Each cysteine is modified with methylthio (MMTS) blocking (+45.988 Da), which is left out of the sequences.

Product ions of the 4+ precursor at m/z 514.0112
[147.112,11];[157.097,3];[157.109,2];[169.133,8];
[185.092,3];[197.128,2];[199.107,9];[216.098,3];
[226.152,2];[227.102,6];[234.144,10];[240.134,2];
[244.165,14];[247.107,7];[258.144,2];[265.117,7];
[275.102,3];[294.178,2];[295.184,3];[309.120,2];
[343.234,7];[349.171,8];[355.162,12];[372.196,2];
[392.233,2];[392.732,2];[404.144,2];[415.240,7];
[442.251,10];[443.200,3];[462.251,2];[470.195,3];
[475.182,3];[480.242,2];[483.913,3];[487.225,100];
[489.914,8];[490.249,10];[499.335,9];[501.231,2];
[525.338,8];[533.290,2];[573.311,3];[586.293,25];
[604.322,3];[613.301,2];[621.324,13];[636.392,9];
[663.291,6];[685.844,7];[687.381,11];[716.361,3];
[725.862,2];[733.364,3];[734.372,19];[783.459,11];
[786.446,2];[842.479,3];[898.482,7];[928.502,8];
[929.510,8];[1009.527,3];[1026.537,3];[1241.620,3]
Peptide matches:
- RNTDVPESQQN[Deamidated]FHRPVK: 98%
Calculated monoisotopic mass: 2052.0137 Da
Share of listed intensity explained: 62%
Protein: PHD finger protein 3 (PHF3, Q92576)
Position in protein: 530-546
Species: Homo sapiens
Order not shown by the fragments: R1-T3, S8-Q9, P15-V16
Fragment ions: 147.11 (y1+), 343.23 (y3+), 499.34 (y4+), 636.39 (y5+), 783.46 (y6+), 392.23 (y6++), 898.48 (y7+), 1026.54 (y8+), 1241.62 (y10+), 621.32 (y10++), 685.84 (y11++), 734.37 (y12++), 489.91 (y12+++), 372.20 (b3+), 487.23 (b4+), 586.29 (b5+), 1009.53 (y8-NH3+), 725.86 (y12-NH3++), 470.20 (b4-NH3+), 169.13 (int(VP-CO)), 197.13 (int(VP)), 199.11 (int(PE-CO)), 216.10 (int(NT)), 227.10 (int(PE)), 392.73 (y6++ isotope), 490.25 (y12+++ isotope)

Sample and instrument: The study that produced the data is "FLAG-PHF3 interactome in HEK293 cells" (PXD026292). The sample is from Homo sapiens. Sample details: strain: HEK293T; material: cells (anti-FLAG immunoprecipitate); time: 48 h after transfection; extract: glycine eluate, trypsin digest. Peptides were produced with trypsin as the protease. These are HCD spectra acquired on Q Exactive.